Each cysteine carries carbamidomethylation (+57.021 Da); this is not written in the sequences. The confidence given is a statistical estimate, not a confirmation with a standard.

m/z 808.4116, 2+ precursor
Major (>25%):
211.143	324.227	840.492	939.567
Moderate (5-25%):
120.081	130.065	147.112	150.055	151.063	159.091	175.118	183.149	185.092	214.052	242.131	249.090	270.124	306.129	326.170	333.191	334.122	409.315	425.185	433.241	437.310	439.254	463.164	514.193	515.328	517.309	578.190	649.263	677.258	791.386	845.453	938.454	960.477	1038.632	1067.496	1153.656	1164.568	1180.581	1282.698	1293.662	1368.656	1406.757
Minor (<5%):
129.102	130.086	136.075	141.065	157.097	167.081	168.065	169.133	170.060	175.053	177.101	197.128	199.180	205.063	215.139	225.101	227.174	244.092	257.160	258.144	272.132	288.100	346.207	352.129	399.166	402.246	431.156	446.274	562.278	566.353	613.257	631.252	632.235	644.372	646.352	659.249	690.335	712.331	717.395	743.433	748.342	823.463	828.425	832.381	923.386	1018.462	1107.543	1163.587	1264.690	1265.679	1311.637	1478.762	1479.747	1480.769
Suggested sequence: M(ox)WEDVVPVEIINR - confident, 99%
Precursor error: +0.7 ppm | Bond coverage: 10 of 12 | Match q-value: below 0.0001 | Precursor neutral mass: 1614.809 Da | Order not shown by the fragments: M1-W2, I11-N12
Peaks accounted for: 159.091 -> W immonium, 169.133 -> VP-CO internal, 175.118 -> y1, 197.128 -> VP internal, 199.180 -> II-CO internal, 227.174 -> II internal, 270.124 -> b2-CH4SO, 272.132 -> y2-NH3, 306.129 -> a2, 326.170 -> PVE internal, 334.122 -> b2, 399.166 -> b3-CH4SO, 402.246 -> y3, 431.156 -> WED internal, 439.254 -> PVEI internal, 463.164 -> b3, 514.193 -> b4-CH4SO, 515.328 -> y4, 578.190 -> b4, 613.257 -> b5-CH4SO, 644.372 -> y5, 649.263 -> a5, 659.249 -> b5-H2O, 677.258 -> b5, 712.331 -> b6-CH4SO, 743.433 -> y6, 823.463 -> y7-NH3, 840.492 -> y7, 939.567 -> y8, 1038.632 -> y9, 1153.656 -> y10, 1264.690 -> y11-H2O, 1265.679 -> y11-NH3, 1282.698 -> y11

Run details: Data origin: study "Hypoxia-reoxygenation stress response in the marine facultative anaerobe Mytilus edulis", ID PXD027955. Organism(s): Mytilus edulis. The sample: material: digestive gland mitochondria; extract: phosphoprotein enrichment; treatment: normoxic control. Protease used: trypsin. The instrument used was Q Exactive.